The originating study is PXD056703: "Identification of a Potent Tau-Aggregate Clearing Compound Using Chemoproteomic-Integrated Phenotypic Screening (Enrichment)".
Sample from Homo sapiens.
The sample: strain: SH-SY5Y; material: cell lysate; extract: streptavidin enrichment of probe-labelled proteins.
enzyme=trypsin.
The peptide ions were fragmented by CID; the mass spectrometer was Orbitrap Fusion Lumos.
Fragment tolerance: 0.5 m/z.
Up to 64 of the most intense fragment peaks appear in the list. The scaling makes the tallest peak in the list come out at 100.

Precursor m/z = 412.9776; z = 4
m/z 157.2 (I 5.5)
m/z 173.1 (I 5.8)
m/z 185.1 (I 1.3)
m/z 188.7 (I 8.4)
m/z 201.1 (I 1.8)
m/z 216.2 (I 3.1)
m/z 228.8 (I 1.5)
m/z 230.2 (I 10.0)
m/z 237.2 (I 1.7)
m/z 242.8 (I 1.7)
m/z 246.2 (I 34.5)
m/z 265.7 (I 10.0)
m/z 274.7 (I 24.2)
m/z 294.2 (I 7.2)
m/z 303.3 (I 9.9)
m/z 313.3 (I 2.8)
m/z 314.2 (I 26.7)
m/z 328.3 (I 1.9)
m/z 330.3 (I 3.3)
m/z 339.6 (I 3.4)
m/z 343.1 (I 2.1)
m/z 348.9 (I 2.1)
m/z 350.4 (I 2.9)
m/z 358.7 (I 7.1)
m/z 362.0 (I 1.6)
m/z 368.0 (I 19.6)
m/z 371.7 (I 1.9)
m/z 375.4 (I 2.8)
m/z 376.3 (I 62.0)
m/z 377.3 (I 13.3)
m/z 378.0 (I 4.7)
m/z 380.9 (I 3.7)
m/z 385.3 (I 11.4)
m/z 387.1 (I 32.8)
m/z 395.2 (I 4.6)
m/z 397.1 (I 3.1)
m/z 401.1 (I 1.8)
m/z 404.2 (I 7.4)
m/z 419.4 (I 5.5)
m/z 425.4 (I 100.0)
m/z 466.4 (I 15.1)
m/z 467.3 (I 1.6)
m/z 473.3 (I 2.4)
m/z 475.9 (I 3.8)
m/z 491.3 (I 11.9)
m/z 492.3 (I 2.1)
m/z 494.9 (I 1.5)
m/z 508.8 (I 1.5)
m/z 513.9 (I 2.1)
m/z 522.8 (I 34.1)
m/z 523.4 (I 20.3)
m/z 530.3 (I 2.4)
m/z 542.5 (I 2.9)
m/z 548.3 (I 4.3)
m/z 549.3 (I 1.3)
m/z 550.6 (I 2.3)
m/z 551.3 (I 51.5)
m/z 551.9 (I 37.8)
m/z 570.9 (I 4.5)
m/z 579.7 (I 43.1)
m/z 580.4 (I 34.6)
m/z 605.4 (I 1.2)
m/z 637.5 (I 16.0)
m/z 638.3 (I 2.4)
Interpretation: C(cam)K(tmt)HFELGGDK(tmt)
Match confidence: 99%
PTMs: carbamidomethylation on C1, a TMT 6/10/11-plex tag on K2 and a TMT 6/10/11-plex tag on K10; Molecular formula: C67[13C]8H119N17[15N]2O20S; Error: +0.3 ppm; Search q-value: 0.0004; Observed mass: 1647.881 Da; Residues whose order the peaks leave open: C1-E5
Peak assignments: 188.7 -> y1++, 246.2 -> y2++, 274.7 -> y3++, 303.3 -> y4++, 368.0 -> b7+++, 376.3 -> y1, 377.3 -> y1 13C, 387.1 -> b8+++, 425.4 -> b9+++, 466.4 -> b5++, 473.3 -> y2-H2O, 491.3 -> y2, 492.3 -> y2 13C, 522.8 -> b6++, 530.3 -> y3-H2O, 548.3 -> y3, 549.3 -> y3 13C, 551.3 -> b7++, 579.7 -> b8++, 637.5 -> b9++ or b3-H2O